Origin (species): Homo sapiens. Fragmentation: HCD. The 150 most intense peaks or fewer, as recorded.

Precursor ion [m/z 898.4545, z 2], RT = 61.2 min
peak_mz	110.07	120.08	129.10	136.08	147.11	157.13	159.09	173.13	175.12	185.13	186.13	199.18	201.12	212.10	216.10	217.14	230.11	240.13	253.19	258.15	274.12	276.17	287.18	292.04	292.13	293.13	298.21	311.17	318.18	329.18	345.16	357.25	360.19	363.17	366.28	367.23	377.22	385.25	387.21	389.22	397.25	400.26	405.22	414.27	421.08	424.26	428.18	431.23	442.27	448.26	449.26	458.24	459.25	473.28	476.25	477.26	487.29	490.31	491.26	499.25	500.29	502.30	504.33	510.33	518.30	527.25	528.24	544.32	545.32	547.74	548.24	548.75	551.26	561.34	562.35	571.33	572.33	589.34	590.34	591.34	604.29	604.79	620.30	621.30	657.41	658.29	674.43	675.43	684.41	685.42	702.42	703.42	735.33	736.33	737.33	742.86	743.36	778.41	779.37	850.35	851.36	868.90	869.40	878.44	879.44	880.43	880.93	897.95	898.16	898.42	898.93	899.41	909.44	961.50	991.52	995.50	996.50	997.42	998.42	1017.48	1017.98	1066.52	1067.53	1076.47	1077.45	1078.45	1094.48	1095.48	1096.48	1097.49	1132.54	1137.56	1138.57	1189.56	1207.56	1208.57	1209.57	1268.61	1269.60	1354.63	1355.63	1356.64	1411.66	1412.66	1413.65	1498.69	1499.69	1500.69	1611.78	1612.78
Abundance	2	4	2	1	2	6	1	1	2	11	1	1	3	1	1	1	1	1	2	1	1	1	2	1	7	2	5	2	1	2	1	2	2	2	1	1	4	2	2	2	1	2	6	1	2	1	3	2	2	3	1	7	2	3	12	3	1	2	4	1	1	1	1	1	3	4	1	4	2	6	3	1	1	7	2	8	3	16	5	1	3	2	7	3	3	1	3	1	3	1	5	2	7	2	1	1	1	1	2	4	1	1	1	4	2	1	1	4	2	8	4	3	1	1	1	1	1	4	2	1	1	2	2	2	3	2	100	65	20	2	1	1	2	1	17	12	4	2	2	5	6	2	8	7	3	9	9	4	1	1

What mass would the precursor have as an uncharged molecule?
With 1.00728 as the proton mass, (m/z − 1.00728) × 2 = 1794.894 Da.

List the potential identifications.
ALLSGFLPFDDESQTR, 0.99

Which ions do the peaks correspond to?
120.08,imm(F)
157.13,a2
173.13,internal-LS-28
175.12,y1
185.13,b2
186.13,b2 iso1
201.12,internal-LS
212.10,internal-QT-18
216.10,internal-SQ
230.11,internal-QT
240.13,internal-LSG-18
258.15,internal-LSG
274.12,internal-SGF-18
276.17,y2
292.13,internal-SGF
293.13,internal-SGF iso1
298.21,b3
318.18,internal-GFL
357.25,a4
367.23,b4-18
385.25,b4
405.22,internal-LSGF
414.27,a5
424.26,b5-18
442.27,b5
491.26,y4
547.74,y9^2
548.24,y9^2 iso1
548.75,y9^2 iso2
561.34,a6
562.35,a6 iso1
571.33,b6-18
572.33,b6-18 iso1
589.34,b6
590.34,b6 iso1
591.34,b6 iso2
604.29,y10^2
620.30,y5
621.30,y5 iso1
674.43,a7
675.43,a7 iso1
684.41,b7-18
685.42,b7-18 iso1
702.42,b7
703.42,b7 iso1
735.33,y6
736.33,y6 iso1
737.33,y6 iso2
850.35,y7
851.36,y7 iso1
997.42,y8
998.42,y8 iso1
1076.47,y9-18
1077.45,y9-17
1078.45,y9-17 iso1
1094.48,y9
1095.48,y9 iso1
1096.48,y9 iso2
1097.49,y9 iso3
1189.56,y10-18
1207.56,y10
1208.57,y10 iso1
1209.57,y10 iso2
1354.63,y11
1355.63,y11 iso1
1356.64,y11 iso2
1411.66,y12
1412.66,y12 iso1
1413.65,y12 iso2
1498.69,y13
1499.69,y13 iso1
1500.69,y13 iso2
1611.78,y14
1612.78,y14 iso1

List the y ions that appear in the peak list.
y1, y2, y4, y5, y6, y7, y8, y9, y10, y11, y12, y13 and y14.

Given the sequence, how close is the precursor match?
theoretical_mz=898.4467; error=+8.7 ppm.

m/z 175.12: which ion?
The ion observed at m/z 175.12 is y1. It represents the last residue (R), charge 1+.

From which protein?
Serine/threonine-protein kinase H2 (PSKH2, Q96QS6), residues 254 to 269.